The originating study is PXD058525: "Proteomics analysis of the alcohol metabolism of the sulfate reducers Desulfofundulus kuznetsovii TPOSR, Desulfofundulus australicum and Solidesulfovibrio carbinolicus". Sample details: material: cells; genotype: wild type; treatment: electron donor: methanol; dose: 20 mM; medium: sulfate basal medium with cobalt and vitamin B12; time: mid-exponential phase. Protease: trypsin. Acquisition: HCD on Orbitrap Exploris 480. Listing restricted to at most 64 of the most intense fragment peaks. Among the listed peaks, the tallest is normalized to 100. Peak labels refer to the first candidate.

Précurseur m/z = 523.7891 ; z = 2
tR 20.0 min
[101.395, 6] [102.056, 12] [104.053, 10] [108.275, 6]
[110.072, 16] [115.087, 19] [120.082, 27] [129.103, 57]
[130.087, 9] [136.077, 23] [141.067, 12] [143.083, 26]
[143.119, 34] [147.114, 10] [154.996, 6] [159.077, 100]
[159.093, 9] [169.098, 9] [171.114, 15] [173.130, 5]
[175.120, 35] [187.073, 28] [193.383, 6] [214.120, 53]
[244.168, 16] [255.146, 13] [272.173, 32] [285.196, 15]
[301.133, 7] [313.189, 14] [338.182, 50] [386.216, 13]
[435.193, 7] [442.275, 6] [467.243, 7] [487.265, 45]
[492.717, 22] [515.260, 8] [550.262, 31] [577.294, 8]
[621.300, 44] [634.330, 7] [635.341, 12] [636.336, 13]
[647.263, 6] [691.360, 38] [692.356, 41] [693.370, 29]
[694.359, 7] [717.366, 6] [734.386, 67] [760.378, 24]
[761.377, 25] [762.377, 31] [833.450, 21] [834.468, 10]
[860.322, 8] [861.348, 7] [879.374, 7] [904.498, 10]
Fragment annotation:
175.120: y1 +R
338.182: y2 +Y
550.262: y4 +PD
621.300: y5 +A
734.386: y6 +L
833.450: y7 +V
904.498: y8 +A
143.083: b2 +AA
214.120: b3 +A
313.189: b4 +V
435.193: y3-18
717.366: y6-17
115.087: a2
285.196: a4
136.077: Y immonium
Best candidate: AAAVLAPDYR
How sure: 0.99
Monoisotopic mass: 1045.5556 Da
Mass error: +7.6 ppm
Matched intensity: 34%
Backbone bonds with an ion: 7 of 9
Source protein: Uncharacterized protein (C3Y92_08835, A0A4P6HL94)
Residues: 60-69
Observed mass: 1045.564 Da